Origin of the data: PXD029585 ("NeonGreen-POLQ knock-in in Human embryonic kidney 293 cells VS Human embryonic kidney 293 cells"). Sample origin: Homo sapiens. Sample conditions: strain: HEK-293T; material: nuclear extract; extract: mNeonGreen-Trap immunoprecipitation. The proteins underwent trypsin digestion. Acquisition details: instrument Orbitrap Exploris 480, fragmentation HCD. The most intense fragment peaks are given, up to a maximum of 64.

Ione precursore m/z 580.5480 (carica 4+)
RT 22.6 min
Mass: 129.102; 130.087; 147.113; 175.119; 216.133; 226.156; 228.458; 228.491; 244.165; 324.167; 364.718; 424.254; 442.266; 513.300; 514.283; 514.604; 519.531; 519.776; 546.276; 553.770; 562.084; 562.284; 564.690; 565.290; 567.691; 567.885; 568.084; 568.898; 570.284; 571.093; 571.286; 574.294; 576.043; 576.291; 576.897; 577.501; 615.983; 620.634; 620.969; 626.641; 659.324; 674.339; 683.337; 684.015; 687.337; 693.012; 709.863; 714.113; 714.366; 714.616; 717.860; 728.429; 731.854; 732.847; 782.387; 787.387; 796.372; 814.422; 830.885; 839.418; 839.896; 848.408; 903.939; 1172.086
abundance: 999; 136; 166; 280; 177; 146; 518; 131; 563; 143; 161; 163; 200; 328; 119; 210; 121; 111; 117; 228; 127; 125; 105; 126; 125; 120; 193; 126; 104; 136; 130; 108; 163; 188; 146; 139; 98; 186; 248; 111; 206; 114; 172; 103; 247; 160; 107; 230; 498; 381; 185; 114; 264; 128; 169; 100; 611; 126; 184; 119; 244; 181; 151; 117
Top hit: EDDRISRPHPSTAESKAPTPK
Conf.: 0.90
Modified residues: none; Calculated mass: 2318.1615 Da; Explained intensity: 41%; Cleavages seen: 9 of 20; Protein match: La-related protein 4 (LARP4, Q71RC2); Location: 456-476; Species: Homo sapiens; Precursor neutral mass: 2318.163 Da; Order not shown by the fragments: E1-D2, D3-H9, P10-A13, P18-T19
Peak identities: {"y1-H2O": 129.102, "y1-NH3": 130.087, "y1": 147.113, "y2-H2O": 226.156, "y2": 244.165, "y7(2+)": 364.718, "y4-H2O": 424.254, "y4": 442.266, "y5": 513.300, "y19(4+)": 519.531, "b9(2+)": 553.770, "parent-H2O(4+)": 576.043, "parent-NH3(4+)": 576.291, "b17(3+)": 626.641, "y7": 728.429, "b13(2+)": 731.854, "b14(2+)": 796.372, "b15-H2O(2+)": 830.885, "b15(2+)": 839.896, "b16(2+)": 903.939}